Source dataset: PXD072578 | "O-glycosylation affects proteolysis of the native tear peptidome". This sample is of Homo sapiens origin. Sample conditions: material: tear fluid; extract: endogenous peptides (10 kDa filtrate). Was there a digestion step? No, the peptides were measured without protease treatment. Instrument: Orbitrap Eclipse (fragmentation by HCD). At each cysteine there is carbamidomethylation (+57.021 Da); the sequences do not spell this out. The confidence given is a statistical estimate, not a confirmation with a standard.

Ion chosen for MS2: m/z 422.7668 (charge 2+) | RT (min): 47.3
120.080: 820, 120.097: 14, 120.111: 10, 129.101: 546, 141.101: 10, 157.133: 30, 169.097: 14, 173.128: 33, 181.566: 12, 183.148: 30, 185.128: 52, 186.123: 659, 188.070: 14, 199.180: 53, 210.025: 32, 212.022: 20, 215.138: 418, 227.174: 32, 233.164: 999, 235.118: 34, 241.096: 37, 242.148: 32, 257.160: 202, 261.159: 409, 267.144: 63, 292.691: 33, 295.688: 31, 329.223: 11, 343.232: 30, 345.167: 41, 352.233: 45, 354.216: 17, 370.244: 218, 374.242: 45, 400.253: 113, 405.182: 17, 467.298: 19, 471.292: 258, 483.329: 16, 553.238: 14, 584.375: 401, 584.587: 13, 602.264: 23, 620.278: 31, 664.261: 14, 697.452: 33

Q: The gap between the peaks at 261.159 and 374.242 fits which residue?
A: The match is leucine or isoleucine (L/I): gap 113.083, residue mass 113.084.

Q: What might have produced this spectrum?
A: FLLAGKPV
Chance of being right: 99%

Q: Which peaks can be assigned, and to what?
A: 215.138 -> y2 | 343.232 -> y3 | 400.253 -> y4 | 471.292 -> y5 | 584.375 -> y6 | 292.691 -> y6++ | 697.452 -> y7 | 261.159 -> b2 | 374.242 -> b3 | 233.164 -> a2 | 157.133 -> LA-CO internal | 185.128 -> LA internal | 186.123 -> GK internal | 199.180 -> LL-CO internal | 227.174 -> LL internal | 242.148 -> LAG internal | 257.160 -> AGK internal | 370.244 -> LAGK internal | 120.080 -> F immonium

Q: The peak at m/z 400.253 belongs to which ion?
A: The peak at m/z 400.253 comes from y4, that is, the last 4 residues (GKPV), charge 1+.

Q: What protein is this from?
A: Secretoglobin family 1D member 1 (SCGB1D1, O95968), residues 34 to 41.

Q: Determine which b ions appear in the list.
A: b2 and b3.

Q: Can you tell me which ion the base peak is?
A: The peak at m/z 233.164 is assigned to a2, which represents the first 2 residues (FL), charge 1+, minus CO.